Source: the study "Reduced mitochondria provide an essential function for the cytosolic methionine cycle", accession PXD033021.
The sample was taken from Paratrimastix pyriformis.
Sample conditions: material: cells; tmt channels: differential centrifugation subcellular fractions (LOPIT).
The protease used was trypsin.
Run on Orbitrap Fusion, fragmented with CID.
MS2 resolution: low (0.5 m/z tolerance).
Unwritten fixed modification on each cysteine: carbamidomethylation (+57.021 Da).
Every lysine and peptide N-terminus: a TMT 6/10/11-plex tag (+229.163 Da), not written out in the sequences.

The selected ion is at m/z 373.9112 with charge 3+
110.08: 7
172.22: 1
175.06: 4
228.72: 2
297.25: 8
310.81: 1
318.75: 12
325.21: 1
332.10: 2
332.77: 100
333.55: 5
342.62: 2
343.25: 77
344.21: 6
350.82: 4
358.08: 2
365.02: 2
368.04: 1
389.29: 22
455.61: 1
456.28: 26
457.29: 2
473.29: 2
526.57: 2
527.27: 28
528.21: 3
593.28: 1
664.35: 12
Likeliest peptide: ILAHLPAR
Match probability: 99%
Modified residues: only the fixed ones; Elemental formula: C49[13C]4H91N14[15N]O11; Bonds covered: 2 of 7; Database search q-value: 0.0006; Protein: Neuroblastoma-amplified sequence (PAPYR_3688, A0ABQ8UM75); Species: Paratrimastix pyriformis; Neutral mass: 1118.712 Da
Peak labels: y6^2 or b4^2 at 332.77; b1 or y3 at 343.25; b3 at 527.27; y4 or b2 at 456.28; y7^2 or b5^2 at 389.29; y6 or b4 at 664.35; y5^2 at 297.25; immonium H at 110.08; y1 at 175.06; b3 iso1 at 528.21; b7^2 at 473.29; y5 at 593.28